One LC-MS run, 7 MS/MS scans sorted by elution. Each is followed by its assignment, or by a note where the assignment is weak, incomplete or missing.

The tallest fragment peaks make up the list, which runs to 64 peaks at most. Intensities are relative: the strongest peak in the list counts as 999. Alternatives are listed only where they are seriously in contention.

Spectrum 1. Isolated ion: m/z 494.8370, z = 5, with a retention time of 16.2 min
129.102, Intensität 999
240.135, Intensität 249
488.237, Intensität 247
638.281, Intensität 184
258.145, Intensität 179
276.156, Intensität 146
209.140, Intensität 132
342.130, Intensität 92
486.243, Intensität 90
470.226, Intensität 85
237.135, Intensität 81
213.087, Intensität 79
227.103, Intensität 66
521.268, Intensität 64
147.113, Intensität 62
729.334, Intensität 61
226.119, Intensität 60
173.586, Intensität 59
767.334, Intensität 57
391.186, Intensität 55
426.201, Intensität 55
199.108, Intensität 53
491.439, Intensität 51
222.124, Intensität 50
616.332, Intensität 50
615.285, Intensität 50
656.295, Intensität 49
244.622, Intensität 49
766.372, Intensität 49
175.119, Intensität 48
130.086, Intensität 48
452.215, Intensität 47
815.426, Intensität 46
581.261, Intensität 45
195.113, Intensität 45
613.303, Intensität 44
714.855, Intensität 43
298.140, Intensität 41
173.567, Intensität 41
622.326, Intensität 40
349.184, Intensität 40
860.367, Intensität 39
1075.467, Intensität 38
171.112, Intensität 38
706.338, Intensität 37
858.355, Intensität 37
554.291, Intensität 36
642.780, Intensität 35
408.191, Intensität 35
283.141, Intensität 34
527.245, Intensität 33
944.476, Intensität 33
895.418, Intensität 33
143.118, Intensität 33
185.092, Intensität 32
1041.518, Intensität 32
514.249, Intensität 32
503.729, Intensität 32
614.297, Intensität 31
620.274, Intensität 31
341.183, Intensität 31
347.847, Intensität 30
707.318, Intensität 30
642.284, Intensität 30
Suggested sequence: EGEKPDEKESGDKPEAQKPN(deam)EK
How sure: probable, 90%
What each peak is: y1-H2O = 129.102 | y1-NH3 = 130.086 | y1 = 147.113 | y4++ = 244.622 | y2-H2O = 258.145 | y2 = 276.156 | int PEA = 298.140 | int KPD = 341.183 | int PDE = 342.130 | y9+++ = 347.847 | y3 = 391.186 | b4-H2O = 426.201 | y4-H2O = 470.226 | y4 = 488.237 | prec-NH3^5 = 491.439 | y9++ = 521.268 | y5 = 616.332 | b6-H2O = 638.281 | b12-H2O++ = 642.284 | b12-H2O++ isotope = 642.780 | b6 = 656.295 | y13-NH3++ = 706.338 | y13++ = 714.855 | b7-H2O = 767.334 | y7 = 815.426 | b8-H2O = 895.418 | y8 = 944.476 | y9 = 1041.518

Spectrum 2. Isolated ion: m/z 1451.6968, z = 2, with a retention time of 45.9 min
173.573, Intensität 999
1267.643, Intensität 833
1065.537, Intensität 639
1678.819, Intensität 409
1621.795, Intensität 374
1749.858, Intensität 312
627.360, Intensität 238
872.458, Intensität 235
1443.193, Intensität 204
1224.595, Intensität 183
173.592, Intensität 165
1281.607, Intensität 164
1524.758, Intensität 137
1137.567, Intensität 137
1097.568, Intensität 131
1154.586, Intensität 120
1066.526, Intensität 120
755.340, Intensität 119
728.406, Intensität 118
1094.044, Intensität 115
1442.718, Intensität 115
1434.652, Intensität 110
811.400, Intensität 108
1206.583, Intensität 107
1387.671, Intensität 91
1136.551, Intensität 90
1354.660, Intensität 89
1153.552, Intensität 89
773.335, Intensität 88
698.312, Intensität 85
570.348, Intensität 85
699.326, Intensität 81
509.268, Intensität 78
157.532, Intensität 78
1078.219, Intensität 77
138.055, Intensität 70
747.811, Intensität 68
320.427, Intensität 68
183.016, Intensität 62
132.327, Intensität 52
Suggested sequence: GPTGSAGTSGPP(ox)GLAGPP(ox)GSP(ox)GPQGSTGPQGIR
How sure: unlikely, 35%
What each peak is: y6 = 627.360 | b9-H2O = 698.312 | y7 = 728.406 | b10-H2O = 755.340 | b10 = 773.335 | y17++ = 811.400 | y9 = 872.458 | y23++ = 1065.537 | y24++ = 1094.044 | y11 = 1097.568 | y25++ = 1137.567 | b14 = 1153.552 | y12 = 1154.586 | b15-H2O = 1206.583 | b15 = 1224.595 | y13 = 1267.643 | b16 = 1281.607 | y14 = 1354.660 | prec-H2O++ = 1442.718 | prec-NH3++ = 1443.193 | y16 = 1524.758 | y17 = 1621.795 | y18 = 1678.819 | y19 = 1749.858

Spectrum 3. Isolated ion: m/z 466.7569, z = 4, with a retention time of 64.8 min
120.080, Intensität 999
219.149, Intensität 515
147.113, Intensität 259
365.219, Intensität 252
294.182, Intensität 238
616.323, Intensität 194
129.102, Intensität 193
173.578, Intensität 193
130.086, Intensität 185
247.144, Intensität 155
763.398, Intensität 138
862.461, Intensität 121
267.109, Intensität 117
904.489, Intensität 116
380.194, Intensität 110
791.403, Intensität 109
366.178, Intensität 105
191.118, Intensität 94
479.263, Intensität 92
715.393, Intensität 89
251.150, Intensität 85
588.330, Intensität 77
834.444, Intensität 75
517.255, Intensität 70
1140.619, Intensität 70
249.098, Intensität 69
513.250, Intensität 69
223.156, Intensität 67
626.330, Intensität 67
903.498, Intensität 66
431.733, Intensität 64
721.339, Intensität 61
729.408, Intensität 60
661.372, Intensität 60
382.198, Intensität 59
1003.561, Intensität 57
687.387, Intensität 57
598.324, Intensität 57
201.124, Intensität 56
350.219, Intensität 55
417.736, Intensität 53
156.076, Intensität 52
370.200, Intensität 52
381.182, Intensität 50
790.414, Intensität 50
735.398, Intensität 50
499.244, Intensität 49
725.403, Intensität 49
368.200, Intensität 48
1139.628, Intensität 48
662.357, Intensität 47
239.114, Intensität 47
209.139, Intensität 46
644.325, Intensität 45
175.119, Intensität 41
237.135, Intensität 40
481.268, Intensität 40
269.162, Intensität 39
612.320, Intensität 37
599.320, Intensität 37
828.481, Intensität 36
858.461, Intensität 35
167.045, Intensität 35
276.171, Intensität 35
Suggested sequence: VFVEHIHVLENS(-h2o)LAFK
How sure: possible, 60%
Also possible: VFVEHIHVLE(-h2o)NSLAFK, unlikely, 25%
What each peak is (top candidate): Imm-F = 120.080 | y1-H2O = 129.102 | y1-NH3 = 130.086 | y1 = 147.113 | int HV-CO = 209.139 | a2 = 219.149 | int HI-CO = 223.156 | int HV = 237.135 | int EH-CO = 239.114 | b2 = 247.144 | int EH-H2O = 249.098 | int HI = 251.150 | int EH = 267.109 | y2-H2O = 276.171 | y2 = 294.182 | int IHV = 350.219 | y3 = 365.219 | int VEH = 366.178 | int EHI = 380.194 | b7++ = 431.733 | int VEHI = 479.263 | b8++ = 481.268 | int FVEH = 513.250 | int EHIH = 517.255 | b5 = 612.320 | y6 = 661.372 | b6 = 725.403 | y7 = 790.414 | b7 = 862.461 | y8 = 903.498 | y10 = 1139.628

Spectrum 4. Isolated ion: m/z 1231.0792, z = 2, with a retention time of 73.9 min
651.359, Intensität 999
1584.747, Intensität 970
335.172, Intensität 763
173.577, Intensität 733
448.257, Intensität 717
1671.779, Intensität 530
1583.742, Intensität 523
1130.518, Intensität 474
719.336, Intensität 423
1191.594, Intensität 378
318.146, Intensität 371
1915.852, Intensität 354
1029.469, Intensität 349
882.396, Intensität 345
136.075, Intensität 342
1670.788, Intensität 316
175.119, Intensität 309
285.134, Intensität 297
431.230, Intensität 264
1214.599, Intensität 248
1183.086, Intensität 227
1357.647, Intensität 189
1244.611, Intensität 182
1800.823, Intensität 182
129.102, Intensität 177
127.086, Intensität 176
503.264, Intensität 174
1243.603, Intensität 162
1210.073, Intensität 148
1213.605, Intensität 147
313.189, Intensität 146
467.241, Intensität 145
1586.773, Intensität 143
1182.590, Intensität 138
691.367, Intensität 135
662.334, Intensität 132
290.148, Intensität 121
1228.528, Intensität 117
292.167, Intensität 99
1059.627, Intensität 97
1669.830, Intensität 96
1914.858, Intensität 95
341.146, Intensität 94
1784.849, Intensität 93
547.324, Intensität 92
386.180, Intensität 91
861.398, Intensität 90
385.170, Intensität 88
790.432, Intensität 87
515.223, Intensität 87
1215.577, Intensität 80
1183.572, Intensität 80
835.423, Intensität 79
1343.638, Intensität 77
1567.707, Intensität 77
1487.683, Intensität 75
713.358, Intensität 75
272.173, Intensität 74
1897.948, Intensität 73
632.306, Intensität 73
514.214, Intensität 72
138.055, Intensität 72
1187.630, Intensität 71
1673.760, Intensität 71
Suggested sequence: (carb)-YKLVDESPENLTFYSENVDR
How sure: likely, 70%
Also possible: YK(carb)LVDESPENLTFYSENVDR, unlikely, 15%
What each peak is (top candidate): Imm-Y = 136.075 | y1 = 175.119 | y2 = 290.148 | b2-NH3 = 318.146 | b2 = 335.172 | int PEN = 341.146 | b3-NH3 = 431.230 | b3 = 448.257 | y4 = 503.264 | b4 = 547.324 | y5 = 632.306 | y6 = 719.336 | b7-NH3 = 861.398 | y7 = 882.396 | y8 = 1029.469 | y9 = 1130.518 | y10 = 1243.603 | y10 isotope = 1244.611 | y11 = 1357.647 | y13 = 1583.742 | y13 isotope = 1584.747 | y14 = 1670.788 | y14 isotope = 1671.779 | y16 = 1914.858

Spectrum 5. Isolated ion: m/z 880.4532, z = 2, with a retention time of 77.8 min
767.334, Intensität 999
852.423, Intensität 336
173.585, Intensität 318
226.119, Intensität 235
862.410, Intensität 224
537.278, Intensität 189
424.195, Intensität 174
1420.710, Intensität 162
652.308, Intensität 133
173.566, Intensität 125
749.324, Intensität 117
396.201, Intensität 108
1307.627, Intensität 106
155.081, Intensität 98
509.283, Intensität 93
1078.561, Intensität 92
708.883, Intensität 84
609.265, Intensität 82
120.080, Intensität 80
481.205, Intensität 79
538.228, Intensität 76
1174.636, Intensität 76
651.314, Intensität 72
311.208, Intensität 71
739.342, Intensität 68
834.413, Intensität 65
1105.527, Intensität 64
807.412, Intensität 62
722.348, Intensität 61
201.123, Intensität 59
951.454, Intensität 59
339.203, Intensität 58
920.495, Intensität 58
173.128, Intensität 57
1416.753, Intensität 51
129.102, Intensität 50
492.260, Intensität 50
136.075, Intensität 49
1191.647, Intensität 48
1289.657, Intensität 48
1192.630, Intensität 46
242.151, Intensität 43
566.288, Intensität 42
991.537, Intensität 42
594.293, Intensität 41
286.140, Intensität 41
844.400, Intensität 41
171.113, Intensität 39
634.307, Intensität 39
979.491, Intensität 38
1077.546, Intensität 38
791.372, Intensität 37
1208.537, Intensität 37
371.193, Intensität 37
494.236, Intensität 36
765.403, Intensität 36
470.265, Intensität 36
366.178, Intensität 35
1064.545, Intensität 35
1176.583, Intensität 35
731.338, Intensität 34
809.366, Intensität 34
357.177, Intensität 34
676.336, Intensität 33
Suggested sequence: DDLPGALSALSDLHAHK
How sure: probable, 90%
What each peak is: y1-H2O = 129.102 | y14++ = 708.883 | y7 = 807.412 | y8 = 920.495 | y9 = 991.537 | y10 = 1078.561 | y11-NH3 = 1174.636 | y11 = 1191.647 | y14 = 1416.753

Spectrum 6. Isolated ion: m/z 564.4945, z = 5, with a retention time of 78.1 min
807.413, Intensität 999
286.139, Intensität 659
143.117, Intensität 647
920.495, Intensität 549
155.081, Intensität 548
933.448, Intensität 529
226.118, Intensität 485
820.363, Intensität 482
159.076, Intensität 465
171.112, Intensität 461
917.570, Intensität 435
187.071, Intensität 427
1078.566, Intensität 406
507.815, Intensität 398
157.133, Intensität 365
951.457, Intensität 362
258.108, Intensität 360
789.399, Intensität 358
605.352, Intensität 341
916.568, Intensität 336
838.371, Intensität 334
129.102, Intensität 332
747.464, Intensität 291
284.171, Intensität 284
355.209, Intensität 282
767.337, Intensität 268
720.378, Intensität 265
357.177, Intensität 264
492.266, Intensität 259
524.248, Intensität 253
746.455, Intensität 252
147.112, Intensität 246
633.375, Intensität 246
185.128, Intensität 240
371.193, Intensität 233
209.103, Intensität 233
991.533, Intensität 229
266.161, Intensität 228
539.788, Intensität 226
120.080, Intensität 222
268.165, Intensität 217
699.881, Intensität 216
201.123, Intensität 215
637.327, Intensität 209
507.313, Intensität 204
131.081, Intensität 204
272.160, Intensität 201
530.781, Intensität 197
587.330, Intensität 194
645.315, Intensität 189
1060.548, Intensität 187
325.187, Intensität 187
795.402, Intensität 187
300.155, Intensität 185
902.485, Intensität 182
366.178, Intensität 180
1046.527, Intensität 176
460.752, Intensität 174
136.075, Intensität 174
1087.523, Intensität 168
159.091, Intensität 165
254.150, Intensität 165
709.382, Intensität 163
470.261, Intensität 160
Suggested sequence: not identified

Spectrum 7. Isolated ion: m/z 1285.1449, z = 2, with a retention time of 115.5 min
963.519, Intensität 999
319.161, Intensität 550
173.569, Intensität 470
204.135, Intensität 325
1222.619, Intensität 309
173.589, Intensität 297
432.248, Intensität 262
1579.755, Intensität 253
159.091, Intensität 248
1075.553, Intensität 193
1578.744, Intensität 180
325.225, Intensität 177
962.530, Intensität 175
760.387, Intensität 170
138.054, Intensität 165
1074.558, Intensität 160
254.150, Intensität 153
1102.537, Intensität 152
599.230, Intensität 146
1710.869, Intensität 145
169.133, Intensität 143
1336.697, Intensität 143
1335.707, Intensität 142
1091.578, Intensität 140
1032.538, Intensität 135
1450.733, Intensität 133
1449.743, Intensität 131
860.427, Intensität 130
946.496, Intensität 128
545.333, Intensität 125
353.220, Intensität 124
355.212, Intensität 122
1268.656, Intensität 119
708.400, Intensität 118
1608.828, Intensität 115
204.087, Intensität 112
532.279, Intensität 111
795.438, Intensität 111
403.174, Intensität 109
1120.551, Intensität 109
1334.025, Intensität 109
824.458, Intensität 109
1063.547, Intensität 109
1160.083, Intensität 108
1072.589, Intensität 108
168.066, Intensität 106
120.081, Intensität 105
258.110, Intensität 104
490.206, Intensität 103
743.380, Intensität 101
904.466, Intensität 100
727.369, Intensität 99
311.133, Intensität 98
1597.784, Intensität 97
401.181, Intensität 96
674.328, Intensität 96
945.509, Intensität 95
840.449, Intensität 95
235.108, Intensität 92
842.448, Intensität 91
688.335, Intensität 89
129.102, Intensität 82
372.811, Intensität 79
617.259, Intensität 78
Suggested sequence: FSWSPVGVLM(ox)NIMQPASYLLN(deam)GK
How sure: confident, 98%
What each peak is: Imm-F = 120.081 | y1-H2O = 129.102 | Imm-W = 159.091 | y2 = 204.135 | b2 = 235.108 | int PVG = 254.150 | y3 = 319.161 | int PVGV = 353.220 | b3-H2O = 403.174 | y4 = 432.248 | b4-H2O = 490.206 | int PASYL = 532.279 | y5 = 545.333 | y6 = 708.400 | y7 = 795.438 | b8 = 860.427 | y9-H2O = 945.509 | y9-NH3 = 946.496 | y9 = 963.519 | y10-NH3 = 1074.558 | y10-NH3 isotope = 1075.553 | y10 = 1091.578 | b10-H2O = 1102.537 | b10 = 1120.551 | y11 = 1222.619 | y12 = 1335.707 | y13 = 1449.743 | y14-NH3 = 1579.755 | b16-CH4SO = 1710.869

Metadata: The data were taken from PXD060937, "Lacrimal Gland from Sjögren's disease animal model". Sample organism: Mus musculus. Protease for the digest: trypsin. Precursors were fragmented using HCD; instrument: Orbitrap Fusion ETD.